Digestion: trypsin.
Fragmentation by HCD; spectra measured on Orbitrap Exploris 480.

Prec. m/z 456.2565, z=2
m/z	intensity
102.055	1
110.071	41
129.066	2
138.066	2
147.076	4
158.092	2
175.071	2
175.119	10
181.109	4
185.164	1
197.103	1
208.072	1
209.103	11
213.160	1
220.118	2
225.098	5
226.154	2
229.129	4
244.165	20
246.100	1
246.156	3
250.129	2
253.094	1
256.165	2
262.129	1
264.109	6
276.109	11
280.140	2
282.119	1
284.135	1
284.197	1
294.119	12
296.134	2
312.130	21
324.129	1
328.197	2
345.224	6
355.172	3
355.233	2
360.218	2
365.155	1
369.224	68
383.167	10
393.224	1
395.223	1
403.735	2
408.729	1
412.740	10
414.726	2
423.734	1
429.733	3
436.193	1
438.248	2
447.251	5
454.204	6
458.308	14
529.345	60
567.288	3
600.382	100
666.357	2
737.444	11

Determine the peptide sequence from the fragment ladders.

Precursor: m/z 456.2565; charge: 2+; neutral mass: 910.498 Da.

y ladder as read from the C-terminus, with water plus a proton (19.018) as the base:
y1 175.119: +156.101 = R
y2 246.156: +71.037 = A
y3 345.224: +99.068 = V
y4 458.308: +113.084 = L/I
y5 529.345: +71.037 = A
y6 600.382: +71.037 = A
y7 737.444: +137.062 = H
Delta mass, final y ion to intact peptide (MH+): 174.06 = possibly A + C, or S + S (order not shown)

Beginning at a proton (1.007), read the b ions from the N-terminus:
b2 175.071: +174.064 = possibly A + C, or S + S (order not shown)
b3 312.130: +137.059 = H
b4 383.167: +71.037 = A
b5 454.204: +71.037 = A
b6 567.288: +113.084 = L/I
b7 666.357: +99.069 = V
The whole peptide (MH+ - H2O) lies 227.14 above the last b ion, matching possibly A + R, or L/I + N, or Q + V (order not shown)

Together the steps give [174.064]HAALVAR, with each open stretch written as its mass. Any L could be I.

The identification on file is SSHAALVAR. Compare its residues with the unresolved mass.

- SS: calculated 174.064, observed 174.064
The whole peptide comes to 910.498 Da, against 910.498 measured.

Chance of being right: 0.99
Assignments: 110.071 -> immonium H, 147.076 -> a2, 158.092 -> y1-NH3, 175.071 -> b2, 175.119 -> y1, 181.109 -> int(HA-CO), 185.164 -> int(LV-CO), 197.103 -> int(SH-CO), 209.103 -> int(HA), 213.160 -> int(LV), 225.098 -> int(SH), 229.129 -> y2-NH3, 246.156 -> y2, 256.165 -> int(AAL), 280.140 -> int(HAA), 284.135 -> a3, 284.197 -> int(ALV), 294.119 -> b3-H2O, 296.134 -> int(SHA), 312.130 -> b3, 328.197 -> y3-NH3, 345.224 -> y3, 355.172 -> a4, 355.233 -> int(AALV), 365.155 -> b4-H2O, 369.224 -> y7^2+, 383.167 -> b4, 393.224 -> int(HAAL), 403.735 -> y8-H2O^2+, 412.740 -> y8^2+, 436.193 -> b5-H2O, 447.251 -> precursor-H2O^2+, 454.204 -> b5, 458.308 -> y4, 529.345 -> y5, 567.288 -> b6, 600.382 -> y6, 666.357 -> b7, 737.444 -> y7